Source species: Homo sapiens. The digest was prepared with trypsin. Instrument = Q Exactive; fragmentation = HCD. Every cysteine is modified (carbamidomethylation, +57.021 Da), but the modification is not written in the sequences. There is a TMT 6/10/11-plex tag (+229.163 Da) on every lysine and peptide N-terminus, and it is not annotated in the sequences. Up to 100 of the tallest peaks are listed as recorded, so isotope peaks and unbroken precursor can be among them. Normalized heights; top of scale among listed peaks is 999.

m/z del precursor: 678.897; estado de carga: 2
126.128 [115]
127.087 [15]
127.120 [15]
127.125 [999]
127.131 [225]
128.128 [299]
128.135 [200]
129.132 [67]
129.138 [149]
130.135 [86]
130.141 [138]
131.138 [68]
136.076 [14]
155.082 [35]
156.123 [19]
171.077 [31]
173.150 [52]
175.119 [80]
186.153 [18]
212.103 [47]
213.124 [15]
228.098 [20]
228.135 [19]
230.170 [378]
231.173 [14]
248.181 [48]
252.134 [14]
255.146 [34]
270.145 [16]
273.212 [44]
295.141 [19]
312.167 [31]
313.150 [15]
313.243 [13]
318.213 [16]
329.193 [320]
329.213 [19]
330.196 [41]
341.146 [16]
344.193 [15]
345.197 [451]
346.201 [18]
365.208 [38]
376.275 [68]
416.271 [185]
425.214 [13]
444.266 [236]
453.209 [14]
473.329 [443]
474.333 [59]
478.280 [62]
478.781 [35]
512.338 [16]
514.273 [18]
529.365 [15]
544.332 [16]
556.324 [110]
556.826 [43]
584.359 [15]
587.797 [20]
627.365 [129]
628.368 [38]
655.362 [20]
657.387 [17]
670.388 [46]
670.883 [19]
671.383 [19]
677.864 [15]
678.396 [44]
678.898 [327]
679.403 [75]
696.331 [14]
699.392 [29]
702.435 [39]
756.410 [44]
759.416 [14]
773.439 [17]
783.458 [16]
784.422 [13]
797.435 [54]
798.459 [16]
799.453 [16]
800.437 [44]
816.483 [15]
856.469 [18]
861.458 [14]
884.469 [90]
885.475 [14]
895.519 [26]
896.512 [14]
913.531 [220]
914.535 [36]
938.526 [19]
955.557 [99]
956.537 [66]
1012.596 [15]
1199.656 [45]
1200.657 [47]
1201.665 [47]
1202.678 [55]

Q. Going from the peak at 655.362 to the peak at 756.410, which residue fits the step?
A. The residue mass of threonine (T) is 101.048, which matches the gap of 101.048.

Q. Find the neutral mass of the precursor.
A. Using (m/z − 1.00728) × 2, the mass is 1355.779 Da.

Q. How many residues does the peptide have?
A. 8 residues in total.

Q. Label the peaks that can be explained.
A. 376.275 is y1 +K, 473.329 is y2 +P, 702.435 is y4 +TQ, 816.483 is y5 +N, 913.531 is y6 +P, 1012.596 is y7 +V, 345.197 is b1 +D, 444.266 is b2 +V, 655.362 is b4 +PN, 756.410 is b5 +T, 884.469 is b6 +Q, 584.359 is y3-NH3, 895.519 is y6-H2O, 896.512 is y6-NH3, 416.271 is a2, 627.365 is a4, 856.469 is a6, 670.388 is p-NH3²⁺, 678.898 is p²⁺, 212.103 is PN internal, 295.141 is PNT-H2O internal, 313.150 is PNT internal, 230.170 is cleaved tag, 126.128 is tag reporter, 127.120 is tag reporter, 127.125 is tag reporter, 127.131 is tag reporter, 128.128 is tag reporter, 128.135 is tag reporter, 129.132 is tag reporter, 129.138 is tag reporter, 130.135 is tag reporter, 130.141 is tag reporter, 131.138 is tag reporter, 231.173 is cleaved tag isotope, 346.201 is b1 isotope, 474.333 is y2 isotope, 628.368 is a4 isotope, 670.883 is p-NH3²⁺ isotope, 671.383 is p-NH3²⁺ 2nd isotope, 679.403 is p²⁺ isotope, 885.475 is b6 isotope, 914.535 is y6 isotope

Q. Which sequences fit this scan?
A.
1) DVPNTQPK: confident, 99%

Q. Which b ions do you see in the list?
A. b1, b2, b4, b5 and b6.

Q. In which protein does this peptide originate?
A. Melanoma-associated antigen D1 (MAGED1, Q9Y5V3), residues 102 to 109.

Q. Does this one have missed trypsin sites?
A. None present.